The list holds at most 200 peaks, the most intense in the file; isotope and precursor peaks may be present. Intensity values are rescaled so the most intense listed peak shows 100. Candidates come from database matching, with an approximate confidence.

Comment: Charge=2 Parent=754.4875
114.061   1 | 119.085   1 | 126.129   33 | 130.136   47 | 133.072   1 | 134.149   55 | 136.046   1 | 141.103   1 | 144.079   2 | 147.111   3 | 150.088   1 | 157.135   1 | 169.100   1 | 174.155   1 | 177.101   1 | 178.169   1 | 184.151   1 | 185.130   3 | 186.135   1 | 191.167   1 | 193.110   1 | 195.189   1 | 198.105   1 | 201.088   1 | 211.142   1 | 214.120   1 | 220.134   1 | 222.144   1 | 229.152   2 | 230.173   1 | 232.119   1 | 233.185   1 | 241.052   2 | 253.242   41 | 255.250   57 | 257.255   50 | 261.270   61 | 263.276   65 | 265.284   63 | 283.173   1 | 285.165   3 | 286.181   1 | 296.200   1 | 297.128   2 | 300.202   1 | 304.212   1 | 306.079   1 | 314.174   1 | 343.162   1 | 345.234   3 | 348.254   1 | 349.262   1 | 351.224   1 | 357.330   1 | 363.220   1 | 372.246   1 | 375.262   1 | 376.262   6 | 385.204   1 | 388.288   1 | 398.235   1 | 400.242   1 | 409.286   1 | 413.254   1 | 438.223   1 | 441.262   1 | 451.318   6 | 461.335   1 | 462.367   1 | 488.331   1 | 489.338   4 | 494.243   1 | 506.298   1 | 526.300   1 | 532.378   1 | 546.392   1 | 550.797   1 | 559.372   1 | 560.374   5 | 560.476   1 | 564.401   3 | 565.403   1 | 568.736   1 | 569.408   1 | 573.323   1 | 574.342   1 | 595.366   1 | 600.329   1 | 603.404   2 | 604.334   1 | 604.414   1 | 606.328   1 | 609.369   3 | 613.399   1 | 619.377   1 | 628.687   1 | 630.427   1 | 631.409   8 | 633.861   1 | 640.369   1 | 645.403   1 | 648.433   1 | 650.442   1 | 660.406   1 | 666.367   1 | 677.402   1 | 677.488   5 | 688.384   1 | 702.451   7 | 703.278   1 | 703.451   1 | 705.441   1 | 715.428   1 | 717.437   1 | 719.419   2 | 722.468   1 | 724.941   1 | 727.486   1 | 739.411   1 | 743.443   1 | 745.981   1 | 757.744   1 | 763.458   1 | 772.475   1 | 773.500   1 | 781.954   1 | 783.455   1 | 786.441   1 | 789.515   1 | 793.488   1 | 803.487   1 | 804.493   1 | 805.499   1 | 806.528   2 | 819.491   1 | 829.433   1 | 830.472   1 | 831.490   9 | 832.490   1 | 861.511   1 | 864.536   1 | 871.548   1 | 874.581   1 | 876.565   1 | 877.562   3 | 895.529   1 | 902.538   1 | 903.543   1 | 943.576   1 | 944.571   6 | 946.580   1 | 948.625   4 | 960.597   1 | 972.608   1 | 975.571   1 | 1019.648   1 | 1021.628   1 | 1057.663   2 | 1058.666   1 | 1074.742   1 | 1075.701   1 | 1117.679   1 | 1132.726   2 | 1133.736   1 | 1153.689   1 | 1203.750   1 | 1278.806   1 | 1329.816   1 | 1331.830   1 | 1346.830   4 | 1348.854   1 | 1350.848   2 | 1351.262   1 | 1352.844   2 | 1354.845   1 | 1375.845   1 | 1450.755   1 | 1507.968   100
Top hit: (tmtpro)-ALAAAELLK(tmtpro)
Probability correct: 90%
PTMs: a TMTpro tag on the N-terminus and a TMTpro tag on K9 | Chemical formula: C57[13C]14H124N12[15N]4O18 | Calculated monoisotopic mass: 1506.9631 Da | Precursor mass error: -1.7 ppm | Intensity explained: 40% | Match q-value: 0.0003 | From protein: Transketolase (Tkt, G3GUU5) | Species: Cricetulus griseus | Precursor neutral mass: 1506.960 Da | Specificity: one end was not made by the enzyme | Order not fixed by the main ion series: none
Peak labels: {"451.318": "y1", "564.401": "y2", "677.488": "y3", "806.528": "y4", "877.562": "y5", "1019.648": "y7", "1132.726": "y8", "489.338": "b2", "560.374": "b3", "631.409": "b4", "702.451": "b5", "831.490": "b6", "944.571": "b7", "1057.663": "b8", "546.392": "y2-H2O", "789.515": "y4-NH3", "613.399": "b4-H2O", "348.254": "a1", "461.335": "a2", "532.378": "a3", "745.981": "precursor-NH3²⁺", "1507.968": "precursor", "126.129": "tag reporter", "130.136": "tag reporter", "134.149": "tag reporter", "565.403": "y2 M+1", "703.451": "b5 M+1", "832.490": "b6 M+1", "1058.666": "b8 M+1", "1133.736": "y8 M+1"}

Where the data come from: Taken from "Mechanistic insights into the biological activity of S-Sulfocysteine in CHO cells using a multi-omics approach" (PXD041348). The sample was sourced from Cricetulus griseus. Protein cleavage by trypsin. Which instrument? timsTOF Pro.